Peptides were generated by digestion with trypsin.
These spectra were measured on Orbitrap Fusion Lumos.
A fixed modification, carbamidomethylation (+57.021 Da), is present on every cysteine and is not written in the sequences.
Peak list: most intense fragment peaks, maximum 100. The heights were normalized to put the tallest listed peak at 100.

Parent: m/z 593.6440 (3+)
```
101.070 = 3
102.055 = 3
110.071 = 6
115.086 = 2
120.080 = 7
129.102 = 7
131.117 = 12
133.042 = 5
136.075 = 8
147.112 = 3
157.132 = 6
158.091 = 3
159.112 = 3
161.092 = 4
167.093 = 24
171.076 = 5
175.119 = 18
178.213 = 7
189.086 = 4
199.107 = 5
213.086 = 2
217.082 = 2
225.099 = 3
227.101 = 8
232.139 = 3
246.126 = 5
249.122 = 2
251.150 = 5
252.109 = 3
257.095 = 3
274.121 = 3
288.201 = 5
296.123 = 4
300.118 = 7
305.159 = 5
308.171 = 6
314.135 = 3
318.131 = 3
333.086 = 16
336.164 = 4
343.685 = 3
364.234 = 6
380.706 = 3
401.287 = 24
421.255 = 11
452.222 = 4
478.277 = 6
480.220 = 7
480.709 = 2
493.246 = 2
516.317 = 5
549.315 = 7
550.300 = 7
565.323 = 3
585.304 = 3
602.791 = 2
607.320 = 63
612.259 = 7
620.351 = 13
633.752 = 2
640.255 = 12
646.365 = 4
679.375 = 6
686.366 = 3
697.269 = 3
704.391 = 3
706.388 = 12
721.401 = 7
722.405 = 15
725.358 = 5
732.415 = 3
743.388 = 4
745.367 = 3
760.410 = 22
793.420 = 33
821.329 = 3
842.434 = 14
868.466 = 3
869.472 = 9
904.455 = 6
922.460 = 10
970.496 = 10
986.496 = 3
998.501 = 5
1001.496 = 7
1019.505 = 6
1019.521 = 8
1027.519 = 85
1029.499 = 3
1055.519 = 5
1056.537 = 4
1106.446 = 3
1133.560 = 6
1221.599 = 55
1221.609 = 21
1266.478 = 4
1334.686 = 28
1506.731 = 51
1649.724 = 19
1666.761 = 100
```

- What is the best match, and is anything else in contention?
  IHLGPQGGPESVGEVFR
Chance of being right: 99%

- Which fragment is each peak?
  m/z 607.320: y5
m/z 793.420: y7
m/z 760.410: b8
m/z 175.119: y1
m/z 706.388: y6
m/z 421.255: b4
m/z 922.460: y8
m/z 1019.521: y9
m/z 120.080: imm(F)
m/z 550.300: y4
m/z 1001.496: y9-H2O
m/z 364.234: b3
m/z 1133.560: y11
m/z 308.171: internal-HLG
m/z 110.071: imm(H)
m/z 904.455: y8-H2O
m/z 251.150: b2
m/z 305.159: y2-NH3
m/z 1055.519: b11-H2O
m/z 296.123: internal-PES-H2O
m/z 743.388: b8-NH3
m/z 646.365: b6
m/z 986.496: b10
m/z 686.366: b7-NH3
m/z 314.135: internal-PES
m/z 101.070: imm(Q)
m/z 380.706: b8 2+
m/z 732.415: a8
m/z 343.685: b7-NH3 2+
m/z 102.055: imm(E)
m/z 158.091: y1-NH3

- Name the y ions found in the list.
  y1, y4, y5, y6, y7, y8, y9 and y11.